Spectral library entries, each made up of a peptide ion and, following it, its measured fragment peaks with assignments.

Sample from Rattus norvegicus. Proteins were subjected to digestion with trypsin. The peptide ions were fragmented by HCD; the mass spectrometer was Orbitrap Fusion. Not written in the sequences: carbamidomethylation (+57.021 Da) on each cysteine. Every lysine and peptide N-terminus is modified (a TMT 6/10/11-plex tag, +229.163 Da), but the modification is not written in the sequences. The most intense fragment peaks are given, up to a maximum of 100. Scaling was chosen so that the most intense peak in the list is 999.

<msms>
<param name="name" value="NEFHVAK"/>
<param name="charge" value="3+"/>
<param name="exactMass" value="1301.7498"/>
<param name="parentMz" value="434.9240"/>
<moz>120.081 158.092 164.118 173.149 175.119 175.156 176.159 183.055 183.113 186.153 188.159 209.139 218.150 224.118 229.166 230.170 230.176 232.140 237.134 247.196 248.181 248.643 257.139 262.151 268.108 273.212 285.134 289.187 293.194 298.151 316.218 331.254 342.224 344.213 345.197 356.193 357.200 362.224 365.198 376.276 379.196 414.246 430.286 444.258 445.261 446.310 447.313 450.257 457.297 458.281 472.253 472.272 473.255 475.308 496.279 525.278 542.304 546.381 558.346 572.805 574.318 575.303 576.334 586.340 592.329 619.321 620.324 654.402 655.388 683.440 699.423 729.388 757.383</moz>
<rel_int>192 22 12 22 49 11 18 33 22 11 16 62 12 11 11 248 12 26 20 11 34 15 23 10 15 12 33 14 11 34 41 11 17 241 89 12 18 14 128 223 50 34 39 12 311 17 644 10 12 82 26 11 999 57 13 58 30 277 16 12 14 13 10 95 277 19 663 12 12 16 12 53 50</rel_int>
<ann>"immonium F" "" "" "" "" "" "" "" "" "" "" "int. HV-28" "" "" "" "tag ion" "" "" "int. HV" "" "" "" "int. FH-28" "" "" "" "int. FH" "" "" "" "a1" "" "y4^2+" "b1" "" "" "" "" "" "y1" "b4^2+" "" "y2-17" "" "a2" "" "y2" "" "" "" "" "" "b2" "" "" "" "" "y3" "" "" "" "" "" "" "a3" "" "b3" "" "" "y4" "" "a4" "b4"</ann>
</msms>
Reliability: near certain

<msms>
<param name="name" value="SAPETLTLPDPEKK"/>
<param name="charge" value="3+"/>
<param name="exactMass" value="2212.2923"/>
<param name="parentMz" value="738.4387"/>
<moz>169.133 173.149 175.119 175.156 176.159 183.149 186.153 187.144 188.159 197.128 199.108 213.087 215.139 227.102 229.167 230.170 230.177 248.180 289.207 298.176 300.240 310.140 313.243 315.259 317.202 326.170 328.150 328.235 335.192 343.254 349.190 358.195 360.245 365.239 367.271 370.228 376.276 388.240 393.234 399.310 410.687 423.223 427.304 431.791 441.234 458.280 465.260 476.714 479.816 480.319 506.260 515.302 522.275 524.272 575.409 576.406 579.414 584.360 586.338 586.359 595.430 602.371 614.335 623.425 666.329 671.356 686.367 687.387 697.372 715.382 730.466 733.534 784.479 800.472 801.504 804.512 805.511 810.456 814.429 828.467 838.378 885.488 901.518 911.503 929.514 952.421 958.629 959.629 995.463 1013.585 1014.588 1016.591 1017.591 1023.459 1024.585 1042.598 1074.656 1094.496 1171.708 1254.677</moz>
<rel_int>35 40 50 27 48 27 28 49 51 64 54 44 28 90 74 711 39 71 94 35 41 83 23 29 300 22 104 176 26 29 26 22 142 23 75 28 155 391 42 35 24 25 197 28 24 29 39 28 80 999 22 23 30 52 23 25 25 38 45 52 26 76 249 48 24 59 37 63 114 360 55 63 29 49 206 125 149 22 45 146 49 43 35 117 154 90 25 390 31 25 40 21 22 45 42 48 28 27 122 61</rel_int>
<ann>"" "" "" "" "" "" "" "int. TL-28" "" "int. TL-18" "int. PE-28" "int. PD" "int. TL" "int. PE" "" "tag ion" "" "" "a1" "" "" "int. PDP" "" "" "b1" "int. LPD" "int. PET" "" "" "" "" "" "a2" "" "y2^2+" "b2-18" "y1" "b2" "" "" "" "int. LPDP" "" "y3^2+" "int. PETL" "" "" "" "" "y4^2+" "" "" "" "" "" "" "" "int. PEK" "a4" "y6^2+" "" "" "b4" "" "" "" "" "a5" "b5-18" "b5" "" "y2" "" "a6" "" "" "" "b6-18" "" "b6" "" "" "a7" "b7-18" "b7" "" "" "y4" "" "" "" "" "" "" "b8-18" "b8" "y5" "" "y6" "b10"</ann>
</msms>
Reliability: near certain

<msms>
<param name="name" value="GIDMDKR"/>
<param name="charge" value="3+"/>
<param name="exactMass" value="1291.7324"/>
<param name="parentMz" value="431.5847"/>
<moz>120.081 136.076 143.118 156.077 157.125 158.092 171.076 173.149 175.119 175.156 176.160 186.153 188.159 219.080 229.167 230.170 237.168 244.697 247.197 248.181 249.174 258.179 259.197 266.190 266.692 273.212 287.192 289.207 303.214 313.244 315.259 315.694 317.202 324.206 343.255 345.198 357.206 357.225 359.241 360.234 361.233 365.239 372.282 373.755 374.252 375.250 375.292 376.276 377.261 378.259 381.213 386.260 387.752 389.726 400.276 403.251 417.270 417.303 433.297 443.318 447.239 456.339 472.345 473.293 477.324 489.360 490.320 503.782 514.300 515.303 515.351 532.292 532.378 540.334 559.298 560.802 567.812 569.814 587.371 603.290 620.318 624.327 630.377 646.343 663.368 689.386 761.370 761.418 778.396 833.441 876.445 959.461 960.465 965.482 966.481 976.487 978.487 980.492 982.509 984.501</moz>
<rel_int>24 22 21 13 38 77 12 26 250 15 25 32 41 15 42 623 30 11 16 41 19 24 38 32 999 11 138 14 35 20 19 13 24 16 47 14 22 50 14 49 19 11 103 52 139 73 16 106 97 104 15 13 48 102 128 15 73 23 12 57 18 13 17 22 19 11 20 13 15 456 42 25 17 17 18 20 67 48 19 12 24 21 42 56 13 41 232 12 24 11 17 18 18 16 20 37 32 14 40 31</rel_int>
<ann>"" "" "" "" "" "y1-17" "" "" "y1" "" "" "" "" "" "" "tag ion" "" "" "" "" "" "y2-17^2+" "a1" "" "y2^2+" "" "b1" "" "" "" "" "y3-17^2+" "" "y3^2+" "" "" "" "" "" "" "" "" "a2" "" "" "" "" "" "" "" "y4-17^2+" "" "" "y4^2+" "b2" "" "" "" "" "" "y5^2+" "" "" "int. DK" "" "" "" "y6^2+" "" "b3" "y2-17" "" "y2" "" "" "" "" "" "" "" "" "" "y3-17" "b4" "" "" "b5" "y4-17" "" "" "y5-17" "" "" "" "" "" "" "" "" ""</ann>
</msms>
Reliability: near certain

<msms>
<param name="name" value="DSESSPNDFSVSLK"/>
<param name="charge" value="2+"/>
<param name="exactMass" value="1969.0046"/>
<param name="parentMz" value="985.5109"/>
<moz>120.081 136.076 138.055 167.081 173.149 176.160 176.165 181.591 185.092 186.153 188.159 188.166 203.066 212.103 220.150 222.157 229.167 230.170 230.177 247.196 248.180 260.204 273.212 280.220 287.228 288.236 301.244 313.243 315.260 327.130 345.197 359.250 360.257 376.276 399.766 404.234 414.162 414.217 429.176 432.229 446.203 474.199 489.360 491.266 519.261 523.344 533.277 537.271 543.262 561.233 561.272 562.305 576.392 586.413 606.382 616.279 620.309 630.293 634.288 648.304 651.315 675.460 689.330 699.316 705.325 707.341 717.326 734.351 735.336 762.346 762.492 769.444 831.368 848.394 876.389 884.468 909.560 910.564 918.436 946.430 947.432 953.965 989.476 995.459 1023.454 1043.443 1044.449 1061.457 1062.459 1121.458 1138.482 1181.536 1209.525 1235.684 1236.687 1273.548 1278.549 1295.563 1296.563 1301.544</moz>
<rel_int>72 55 28 26 60 79 19 23 22 95 130 19 22 55 20 22 25 999 59 35 84 26 276 25 25 49 44 26 23 181 465 32 27 500 50 181 42 23 27 203 44 32 111 52 81 113 161 27 20 22 271 42 179 30 95 27 112 48 421 223 35 49 30 26 27 169 75 24 189 80 74 119 25 39 122 32 43 61 21 32 33 40 23 49 45 20 20 132 152 43 185 20 19 31 35 52 21 32 49 39</rel_int>
<ann>"immonium F" "" "" "" "" "" "" "" "" "" "" "" "" "" "" "" "" "tag ion" "" "" "" "" "" "" "" "" "" "" "" "int. PND" "b1" "y1-17" "" "y1" "" "a2" "int. SPND" "b2-18" "" "b2" "" "int. PNDF" "y2" "" "" "" "a3" "" "b3-18" "int. PNDFS" "b3" "" "y3" "" "" "" "a4" "b4-18" "" "b4" "" "y4" "" "" "" "a5" "b5-18" "" "b5" "" "y5" "" "" "" "" "" "y6" "" "a7" "b7" "b7 M+1" "" "" "" "" "b8-18" "b8-18 M+1" "b8" "b8 M+1" "" "" "" "" "y9" "y9 M+1" "" "" "b10" "b10 M+1" ""</ann>
</msms>
Reliability: near certain

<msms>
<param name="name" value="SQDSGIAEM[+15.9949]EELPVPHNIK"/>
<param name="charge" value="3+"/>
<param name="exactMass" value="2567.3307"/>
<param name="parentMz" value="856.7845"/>
<moz>120.081 136.076 138.055 166.061 167.081 168.065 169.133 173.149 175.119 176.159 181.599 183.149 188.159 195.076 197.128 201.087 207.088 207.124 211.144 213.087 230.170 230.176 235.119 241.082 247.197 248.181 252.109 259.075 259.092 277.085 284.124 289.208 296.125 317.202 324.119 330.112 331.219 342.130 344.214 347.184 348.122 349.162 362.221 365.194 365.239 370.735 375.727 376.276 386.261 388.118 393.188 406.128 409.217 410.256 417.266 419.261 444.735 445.262 462.246 462.288 473.112 477.165 489.360 499.345 509.257 559.288 560.288 585.318 586.378 601.301 603.366 603.403 629.311 647.321 676.347 680.321 686.333 704.342 723.438 740.462 750.448 751.431 789.431 799.410 817.426 837.515 837.575 860.467 888.463 936.585 989.509 1017.506 1033.637 1100.541 1229.585 1331.624 1358.632 1394.634 1505.966 1598.181</moz>
<rel_int>68 73 68 118 81 41 157 87 146 62 119 58 90 123 56 119 63 136 39 110 941 56 739 44 43 274 115 191 91 239 51 47 49 126 55 62 62 70 51 46 90 254 83 42 40 435 120 680 52 96 62 83 104 50 52 182 114 89 107 74 38 44 433 63 58 40 679 40 106 61 51 967 43 201 55 65 71 999 41 280 41 69 451 40 777 671 38 62 497 52 109 609 107 94 100 44 181 42 44 47</rel_int>
<ann>"" "" "" "" "" "" "int. PV-28" "" "" "" "" "int. LP-28" "" "" "int. PV" "int. AE" "" "int. PH-28" "int. LP" "" "tag ion" "" "int. PH" "int. EE-18" "" "" "int. HN" "int. EM[+15.9949]-18" "int. EE" "int. EM[+15.9949]" "" "a1" "" "b1" "" "int. AEM[+15.9949]-18" "" "" "" "" "int. AEM[+15.9949]" "int. PHN" "y4-17^2+" "int. HNI" "" "y4^2+" "" "y1" "" "int. EM[+15.9949]E-18" "" "int. EM[+15.9949]E" "" "" "a2" "y5^2+" "" "b2" "int. PHNI" "" "" "int. AEM[+15.9949]E" "y2" "" "" "" "b3" "" "y3-17" "" "" "y3" "b4-18" "b4" "a5" "" "b5-18" "b5" "y4-17" "y4" "" "" "a6" "b6-18" "b6" "y5" "" "a7" "b7" "y6" "a8" "b8" "y7" "b9-64" "b10-64" "" "b11-64" "" "" ""</ann>
</msms>
Reliability: near certain

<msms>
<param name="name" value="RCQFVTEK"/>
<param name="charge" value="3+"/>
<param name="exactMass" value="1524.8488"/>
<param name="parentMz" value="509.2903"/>
<moz>120.081 188.160 193.639 203.103 218.150 219.148 219.637 221.160 222.157 230.170 231.097 231.113 244.157 259.657 273.655 282.168 283.666 289.096 323.687 329.171 329.183 330.181 337.684 344.250 359.184 369.246 376.210 376.276 380.195 386.272 388.708 396.720 397.221 402.706 410.726 411.219 436.165 446.755 448.240 455.293 460.753 487.309 489.263 489.283 494.616 497.279 501.281 502.272 503.287 503.617 505.319 511.277 529.276 546.303 561.801 562.341 566.793 575.798 584.804 588.356 605.364 606.367 629.340 640.339 646.367 648.851 657.335 662.857 674.361 675.859 684.370 684.870 686.374 705.435 759.382 776.408 787.377 793.435 804.403 821.430 852.504 875.477 892.503 903.472 920.498 993.551 1004.522 1011.472 1021.546 1122.592 1140.589 1150.588 1167.610 1168.602 1192.580 1209.604 1211.602 1213.605 1215.624 1217.619</moz>
<rel_int>347 25 64 30 55 56 27 31 31 341 27 37 24 188 127 57 32 42 273 58 29 29 265 82 30 79 26 433 50 59 24 29 999 31 32 290 32 342 29 42 131 66 33 24 55 73 50 73 35 38 342 78 195 321 72 49 26 115 202 44 28 888 129 25 38 77 531 25 74 84 353 434 246 242 29 129 32 156 295 132 86 34 132 77 65 44 39 27 31 81 28 58 34 39 27 104 89 29 56 61</rel_int>
<ann>"immonium F" "" "b1^2+" "int. TE-28" "" "" "" "" "" "tag ion" "int. TE" "" "y2-18^2+" "" "b2^2+" "" "" "int. CQ" "" "b3-17^2+" "" "" "b3^2+" "" "" "" "" "y1" "" "b1" "" "" "" "b4-17^2+" "" "b4^2+" "int. CQF" "" "" "" "b5^2+" "y2-18" "" "" "" "" "" "b6-18^2+" "p-18^3+" "p-17^3+" "y2" "b6^2+" "b2-17" "b2" "y7-18^2+" "" "b7-18^2+" "b7^2+" "" "y3-18" "" "y3" "" "" "a3" "" "b3-17" "" "b3" "" "" "" "" "y4" "" "" "" "a4" "b4-17" "b4" "y5" "" "a5" "b5-17" "b5" "a6" "b6-17" "" "b6" "y7-18" "y7" "b7" "" "" "" "" "" "" "" ""</ann>
</msms>
Reliability: near certain